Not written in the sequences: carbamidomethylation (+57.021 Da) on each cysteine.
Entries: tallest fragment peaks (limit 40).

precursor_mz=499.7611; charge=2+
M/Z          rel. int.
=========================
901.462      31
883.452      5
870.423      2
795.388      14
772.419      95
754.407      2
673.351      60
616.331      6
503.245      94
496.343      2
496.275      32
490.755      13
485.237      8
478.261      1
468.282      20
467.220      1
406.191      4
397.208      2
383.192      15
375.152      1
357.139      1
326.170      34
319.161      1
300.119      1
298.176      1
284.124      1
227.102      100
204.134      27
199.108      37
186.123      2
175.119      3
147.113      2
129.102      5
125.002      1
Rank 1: PEVGIPSDGK (confidence 99%)
Modifications: none | Calculated mass: 997.5080 Da | Mass error: -0.4 ppm | Intensity explained: 98% | Cleavages seen: 9 of 9 | Source protein: Receptor-type tyrosine-protein phosphatase alpha (PTPRA, P18433) | Location: 698-707 | Measured neutral mass: 997.508 Da
Peak identities: 147.113 -> y1, 204.134 -> y2, 319.161 -> y3, 406.191 -> y4, 503.245 -> y5, 616.331 -> y6, 673.351 -> y7, 772.419 -> y8, 901.462 -> y9, 227.102 -> b2, 326.170 -> b3, 383.192 -> b4, 496.275 -> b5, 795.388 -> b8, 129.102 -> y1-18, 186.123 -> y2-18, 485.237 -> y5-18, 754.407 -> y8-18, 883.452 -> y9-18, 478.261 -> b5-18, 199.108 -> a2, 298.176 -> a3, 468.282 -> a5, 490.755 -> parent-18^2, 300.119 -> internal-PSD, 357.139 -> internal-PSDG

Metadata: Biological source: Homo sapiens. Precursor fragmentation: HCD.